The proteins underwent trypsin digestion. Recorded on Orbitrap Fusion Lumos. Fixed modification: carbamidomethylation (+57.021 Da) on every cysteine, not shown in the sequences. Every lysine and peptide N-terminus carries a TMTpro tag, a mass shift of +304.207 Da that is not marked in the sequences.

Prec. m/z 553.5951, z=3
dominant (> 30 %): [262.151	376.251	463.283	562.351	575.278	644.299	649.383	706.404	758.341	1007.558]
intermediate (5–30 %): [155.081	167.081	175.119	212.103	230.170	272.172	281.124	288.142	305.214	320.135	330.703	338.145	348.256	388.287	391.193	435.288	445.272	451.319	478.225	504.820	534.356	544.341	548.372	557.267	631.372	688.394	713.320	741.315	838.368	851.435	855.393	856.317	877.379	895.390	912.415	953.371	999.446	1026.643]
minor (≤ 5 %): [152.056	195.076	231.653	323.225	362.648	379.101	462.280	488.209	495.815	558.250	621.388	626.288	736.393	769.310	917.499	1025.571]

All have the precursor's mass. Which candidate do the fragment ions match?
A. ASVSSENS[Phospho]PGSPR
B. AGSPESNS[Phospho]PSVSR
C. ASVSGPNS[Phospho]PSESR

ASVSGPNS[Phospho]PSESR, choice C.

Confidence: secure
Annotated peaks: internal GP at 155.081, y1 at 175.119, internal PN at 212.103, y2 at 262.151, y5²⁺ at 288.142, intact tag at 305.214, a1 at 348.256, b1 at 376.251, internal PNS[Phospho] at 379.101, y3 at 391.193, a2 at 435.288, b2-H2O at 445.272, b2 at 463.283, y4 at 478.225, a3 at 534.356, b3-H2O at 544.341, y5-H2O at 557.267, y5-NH3 at 558.250, b3 at 562.351, y5 at 575.278, a4 at 621.388, b4-H2O at 631.372, y6-H3PO4 at 644.299, b4 at 649.383, b5-H2O at 688.394, b5 at 706.404, y7-H3PO4 at 758.341, y8-H3PO4 at 855.393, y7 at 856.317, y9-H3PO4 at 912.415, b7 at 917.499, y8 at 953.371, y10-H3PO4 at 999.446